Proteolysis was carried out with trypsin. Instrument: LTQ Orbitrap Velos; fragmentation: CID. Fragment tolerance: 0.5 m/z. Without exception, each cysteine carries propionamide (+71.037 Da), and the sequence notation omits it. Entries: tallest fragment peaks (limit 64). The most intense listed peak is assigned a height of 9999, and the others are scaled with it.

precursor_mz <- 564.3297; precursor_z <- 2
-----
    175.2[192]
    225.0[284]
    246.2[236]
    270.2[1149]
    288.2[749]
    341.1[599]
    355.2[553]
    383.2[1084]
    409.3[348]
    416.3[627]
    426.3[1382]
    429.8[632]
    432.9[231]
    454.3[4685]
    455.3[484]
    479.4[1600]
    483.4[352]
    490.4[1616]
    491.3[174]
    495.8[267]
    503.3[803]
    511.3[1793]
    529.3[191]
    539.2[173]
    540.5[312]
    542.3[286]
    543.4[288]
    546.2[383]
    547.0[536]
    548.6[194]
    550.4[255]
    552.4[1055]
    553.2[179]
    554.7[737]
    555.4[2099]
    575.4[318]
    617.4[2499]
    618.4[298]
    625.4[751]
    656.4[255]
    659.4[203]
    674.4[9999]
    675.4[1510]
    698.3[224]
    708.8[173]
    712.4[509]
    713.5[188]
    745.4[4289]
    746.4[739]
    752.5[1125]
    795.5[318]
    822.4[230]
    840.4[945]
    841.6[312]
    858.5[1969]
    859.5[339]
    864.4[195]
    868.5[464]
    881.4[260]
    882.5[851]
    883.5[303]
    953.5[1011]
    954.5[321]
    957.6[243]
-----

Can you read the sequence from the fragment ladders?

With m/z 564.3297 and charge 2+, the precursor has a neutral mass of 1126.645 Da.

The y ions, taken from the C-terminus, build up from water plus a proton (19.018):
y1 175.2: +156.2 = R
y2 288.2: +113.0 = L/I
y3 416.3: +128.1 = K/Q
y4 503.3: +87.0 = S
y(n) 617.4: +114.1 = possibly N, or G + G
y(n) 674.4: +57.0 = G
y(n) 745.4: +71.0 = A
y(n) 858.5: +113.1 = L/I
y(n) 957.6: +99.1 = V
From the final y ion to the full peptide (MH+): 170.1 = tentatively A + V, or G + L/I, order unknown

b series from the N-terminal end, starting value H+ (1.007):
b(n) 270.2: +269.2 = tentatively L/I + R, order unknown
b(n) 383.2: +113.0 = L/I
b(n) 454.3: +71.1 = A
b(n) 511.3: +57.0 = G
b(n) 625.4: +114.1 = possibly N, or G + G
b(n) 712.4: +87.0 = S
b(n) 840.4: +128.0 = K/Q
b(n) 953.5: +113.1 = L/I
Mass difference, last b ion to MH+ minus H2O: 156.1 = R

Putting the steps together: <gap 170.1>VLAG<gap 114.1>S(K/Q)LR. This is not a full sequence. Read L as L or I.

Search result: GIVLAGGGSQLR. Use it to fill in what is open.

GI accounts for the 170.1 gap (calc. 170.106).
GG accounts for the 114.1 gap (calc. 114.043).
The whole peptide comes to 1126.646 Da, against 1126.645 measured.

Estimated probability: 99%
Fragment matches: 674.4 (y7), 454.3 (b5), 745.4 (y8), 617.4 (y6), 555.4 (prec-H2O²⁺), 858.5 (y9), 511.3 (b6), 479.4 (y10²⁺), 675.4 (y7+i), 426.3 (a5), 270.2 (b3), 383.2 (b4), 953.5 (b11), 840.4 (b10), 503.3 (y4), 625.4 (b8), 288.2 (y2), 746.4 (y8+i), 429.8 (y9²⁺), 416.3 (y3), 355.2 (a4), 712.4 (b9), 455.3 (b5+i), 859.5 (y9+i), 954.5 (b11+i), 841.6 (b10+i), 618.4 (y6+i), 542.3 (y5-H2O), 550.4 (b7-H2O), 656.4 (y7-H2O), 957.6 (y10), 822.4 (b10-H2O), 175.2 (y1), 713.5 (b9+i)